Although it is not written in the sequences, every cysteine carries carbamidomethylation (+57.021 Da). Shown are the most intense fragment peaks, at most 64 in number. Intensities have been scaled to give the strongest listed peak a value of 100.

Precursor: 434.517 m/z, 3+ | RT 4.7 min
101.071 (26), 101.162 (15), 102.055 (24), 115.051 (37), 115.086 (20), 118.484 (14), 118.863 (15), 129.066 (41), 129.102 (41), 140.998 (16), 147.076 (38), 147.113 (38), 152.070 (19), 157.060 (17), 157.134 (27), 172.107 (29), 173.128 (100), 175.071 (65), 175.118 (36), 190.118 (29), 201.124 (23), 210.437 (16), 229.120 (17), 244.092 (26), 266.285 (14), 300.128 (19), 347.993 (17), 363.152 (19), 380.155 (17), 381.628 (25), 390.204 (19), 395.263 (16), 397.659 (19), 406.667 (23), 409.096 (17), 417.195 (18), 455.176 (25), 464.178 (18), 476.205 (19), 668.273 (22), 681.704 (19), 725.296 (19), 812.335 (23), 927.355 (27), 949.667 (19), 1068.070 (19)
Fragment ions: 300.128: y3 +GHS, 668.273: y7, 725.296: y8 +G, 363.152: y8(2+), 812.335: y9 +S, 406.667: y9(2+), 927.355: y10 +D, 464.178: y10(2+), 175.071: b2 +SS, 476.205: y5-H2O, 397.659: y9-H2O(2+), 455.176: y10-H2O(2+), 157.060: b2-H2O, 244.092: b3-H2O, 147.076: a2
Proposed peptide: SSSIDSGSSGHGHS (confidence 90%)
PTMs: none
Elemental formula: C49H76N18O24
Calculated monoisotopic mass: 1300.5280 Da
Intensity explained: 33%
Bond coverage: 6 of 13
Measured neutral mass: 1300.529 Da
Residues the ladder does not order: S3-I4, S8-H11, G12-S14

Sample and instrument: The origin of the sample is Marchantia polymorpha. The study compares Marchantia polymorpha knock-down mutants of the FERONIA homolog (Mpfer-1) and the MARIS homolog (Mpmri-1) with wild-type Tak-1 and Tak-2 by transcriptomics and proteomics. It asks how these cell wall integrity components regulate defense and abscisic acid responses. Recorded for this sample: run type: fraction series; material: thallus with rhizoids; pooled conditions: Tak-1, Tak-2, Mpfer-1, Mpmri-1; extract: strong cation exchange fractionation; fraction: SCX fraction 5. The enzyme used for digestion was trypsin. Setup: Q Exactive Plus, HCD.